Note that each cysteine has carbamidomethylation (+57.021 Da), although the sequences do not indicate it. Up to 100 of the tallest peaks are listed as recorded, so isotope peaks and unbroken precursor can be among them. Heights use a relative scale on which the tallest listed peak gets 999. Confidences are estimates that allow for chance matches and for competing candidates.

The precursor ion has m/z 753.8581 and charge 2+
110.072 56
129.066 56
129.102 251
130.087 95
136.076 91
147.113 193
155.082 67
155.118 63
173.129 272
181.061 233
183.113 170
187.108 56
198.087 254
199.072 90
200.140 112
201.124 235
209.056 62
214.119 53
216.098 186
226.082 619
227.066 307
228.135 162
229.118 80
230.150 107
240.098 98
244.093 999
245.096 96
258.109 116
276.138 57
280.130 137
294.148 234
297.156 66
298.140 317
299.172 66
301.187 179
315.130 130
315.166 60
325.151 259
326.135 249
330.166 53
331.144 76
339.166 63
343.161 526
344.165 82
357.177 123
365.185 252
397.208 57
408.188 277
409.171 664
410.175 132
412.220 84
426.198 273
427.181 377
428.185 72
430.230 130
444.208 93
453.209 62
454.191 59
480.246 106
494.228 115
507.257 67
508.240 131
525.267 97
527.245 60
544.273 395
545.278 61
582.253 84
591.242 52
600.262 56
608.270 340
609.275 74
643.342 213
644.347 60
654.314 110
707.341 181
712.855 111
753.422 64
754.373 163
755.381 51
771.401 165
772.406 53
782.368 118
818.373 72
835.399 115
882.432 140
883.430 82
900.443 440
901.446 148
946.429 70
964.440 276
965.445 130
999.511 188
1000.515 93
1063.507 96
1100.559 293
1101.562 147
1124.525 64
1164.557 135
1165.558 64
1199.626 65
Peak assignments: y1+ (147.11), y2+ (294.15), y3+ (365.19), y4+ (494.23), y5+ (608.27), y6+ (707.34), y7+ (835.40), y8+ (964.44), y9+ (1063.51), y10+ (1164.56), b2+ (244.09), b3+ (343.16), b4+ (444.21), y1-H2O+ (129.10), y1-NH3+ (130.09), y2-CH4SO+ (230.15), y2-H2O+ (276.14), y3-CH4SO+ (301.19), y4-CH4SO+ (430.23), y5-CH4SO+ (544.27), y5-NH3+ (591.24), y6-CH4SO+ (643.34), y7-CH4SO+ (771.40), y7-NH3+ (818.37), y8-CH4SO+ (900.44), y8-H2O+ (946.43), y9-CH4SO+ (999.51), y10-CH4SO+ (1100.56), y11-CH4SO+ (1199.63), b2-H2O+ (226.08), b2-NH3+ (227.07), b3-H2O+ (325.15), b3-NH3+ (326.14), b4-H2O+ (426.20), b4-NH3+ (427.18), b5-H2O+ (525.27), b6-H2O+ (654.31), b7-H2O+ (782.37), b10-H2O+ (1124.53), a2+ (216.10), a3+ (315.17), int(VT-CO) (173.13), int(VT-H2O) (183.11), int(QV-CO) (200.14), int(VT) (201.12), int(VN) (214.12), int(QV) (228.14), int(VE) (229.12), int(EQ-H2O) (240.10), int(EQ) (258.11), int(NEA) (315.13), int(TVE) (330.17), int(VEQ-H2O) (339.17), int(VEQ) (357.18), b2+ isotope (245.10), b3+ isotope (344.17), b4-NH3+ isotope (428.19), y5-CH4SO+ isotope (545.28), y5+ isotope (609.28), y6-CH4SO+ isotope (644.35), y7-CH4SO+ isotope (772.41), y8-CH4SO+ isotope (901.45), y8+ isotope (965.45), y9-CH4SO+ isotope (1000.52), y10-CH4SO+ isotope (1101.56), y10+ isotope (1165.56)
Best hit: QDVTVEQVNEAM[+15.9949]K
Certainty: 99%
Monoisotopic mass: 1505.7032 Da; Precursor mass error: -1.0 ppm; Cleavages seen: 11 of 12; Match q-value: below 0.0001; Precursor neutral mass: 1505.702 Da; Residues the ladder does not order: Q1-D2

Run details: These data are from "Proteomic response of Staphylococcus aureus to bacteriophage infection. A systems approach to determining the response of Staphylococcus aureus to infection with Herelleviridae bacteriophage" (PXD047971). Species sampled: Staphylococcus aureus. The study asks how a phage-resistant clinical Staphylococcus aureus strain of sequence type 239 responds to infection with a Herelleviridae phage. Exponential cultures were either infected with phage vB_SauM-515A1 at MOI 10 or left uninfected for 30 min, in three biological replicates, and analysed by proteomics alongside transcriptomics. Sample conditions: strain: SA191REV (sequence type 239); material: cells; medium: LB. The sample was digested using trypsin. The spectra were recorded on Q Exactive HF.